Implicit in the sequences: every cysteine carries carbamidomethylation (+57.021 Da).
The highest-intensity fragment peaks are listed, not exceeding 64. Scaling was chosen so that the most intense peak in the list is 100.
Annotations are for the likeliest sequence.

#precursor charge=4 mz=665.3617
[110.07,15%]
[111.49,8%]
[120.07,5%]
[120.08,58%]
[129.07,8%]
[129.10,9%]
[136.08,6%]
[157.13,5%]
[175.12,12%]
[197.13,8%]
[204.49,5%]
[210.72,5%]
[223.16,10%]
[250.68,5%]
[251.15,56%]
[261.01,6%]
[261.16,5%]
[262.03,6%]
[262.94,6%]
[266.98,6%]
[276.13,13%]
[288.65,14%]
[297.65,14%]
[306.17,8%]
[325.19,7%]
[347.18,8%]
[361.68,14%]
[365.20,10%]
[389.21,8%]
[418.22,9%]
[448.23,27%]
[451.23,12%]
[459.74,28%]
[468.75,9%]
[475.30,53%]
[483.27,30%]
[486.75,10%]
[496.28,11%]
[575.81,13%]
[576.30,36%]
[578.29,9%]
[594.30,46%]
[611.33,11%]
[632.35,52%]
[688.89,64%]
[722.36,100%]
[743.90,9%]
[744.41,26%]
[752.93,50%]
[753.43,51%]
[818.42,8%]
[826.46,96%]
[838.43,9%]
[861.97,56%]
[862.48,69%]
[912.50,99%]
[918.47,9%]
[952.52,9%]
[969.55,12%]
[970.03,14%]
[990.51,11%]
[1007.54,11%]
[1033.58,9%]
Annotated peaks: y1 = 175.12 | y4 = 475.30 | y9(2+) = 575.81 | y10(2+) = 632.35 | y11(2+) = 688.89 | y12(2+) = 752.93 | y13(2+) = 826.46 | y14(2+) = 861.97 | y15(2+) = 912.50 | b2 = 251.15 | b3 = 365.20 | b5 = 594.30 | b5(2+) = 297.65 | b6 = 722.36 | b6(2+) = 361.68 | b7(2+) = 418.22 | b8(2+) = 468.75 | y12-NH3(2+) = 744.41 | b3-H2O = 347.18 | b4-H2O = 448.23 | b5-H2O(2+) = 288.65 | b7-NH3 = 818.42 | b8-H2O = 918.47 | b8-H2O(2+) = 459.74 | b9-NH3 = 990.51 | a2 = 223.16 | internal LF = 261.16 | internal FQ = 276.13 | imm. H = 110.07 | imm. F = 120.08 | y12(2+) 13C = 753.43 | y14(2+) 13C = 862.48
Leading candidate: HLNTQQLTAFQLLFAWRDKTAR
Match confidence: near certain
Next best: none found
Modified residues: none
Molecular formula: C121H188N36O32
Monoisotopic mass: 2657.4190 Da
Intensity explained: 79%
Source protein: Exosome complex component 10 (EXOSC10, Q01780)
Protein's organism: Homo sapiens
Neutral mass: 2657.418 Da
Order taken from the database: H1-L2, T4-Q5, F14-D18, K19-A21

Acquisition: Sample from Homo sapiens. Digestion protease: trypsin. These are HCD spectra.